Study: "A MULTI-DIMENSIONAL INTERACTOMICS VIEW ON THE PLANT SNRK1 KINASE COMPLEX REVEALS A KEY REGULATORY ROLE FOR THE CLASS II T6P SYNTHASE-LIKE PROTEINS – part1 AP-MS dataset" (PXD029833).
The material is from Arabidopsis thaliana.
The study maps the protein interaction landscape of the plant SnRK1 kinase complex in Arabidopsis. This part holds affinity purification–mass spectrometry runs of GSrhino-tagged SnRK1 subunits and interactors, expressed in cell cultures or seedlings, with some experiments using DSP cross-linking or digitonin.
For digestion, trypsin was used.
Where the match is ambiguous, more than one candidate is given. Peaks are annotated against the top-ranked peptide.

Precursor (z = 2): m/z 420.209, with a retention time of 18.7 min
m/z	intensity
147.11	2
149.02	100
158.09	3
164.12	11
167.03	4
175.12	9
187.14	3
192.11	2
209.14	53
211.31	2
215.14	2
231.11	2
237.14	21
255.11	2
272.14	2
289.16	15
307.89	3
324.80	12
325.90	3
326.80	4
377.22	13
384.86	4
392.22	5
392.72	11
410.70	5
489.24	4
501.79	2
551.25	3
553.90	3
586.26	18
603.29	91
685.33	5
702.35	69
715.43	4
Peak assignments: 158.09 (y1-NH3), 175.12 (y1), 209.14 (a2), 237.14 (b2), 272.14 (y2-NH3), 289.16 (y2), 489.24 (y4), 551.25 (b5), 586.26 (y5-NH3), 603.29 (y5), 685.33 (y6-NH3), 702.35 (y6)
Leading candidate: HVNAENR
Estimated confidence: 0.99
Molecular formula: C33H54N14O12; Explained intensity: 59%; Cleavages seen: 5 of 6; Measured neutral mass: 838.403 Da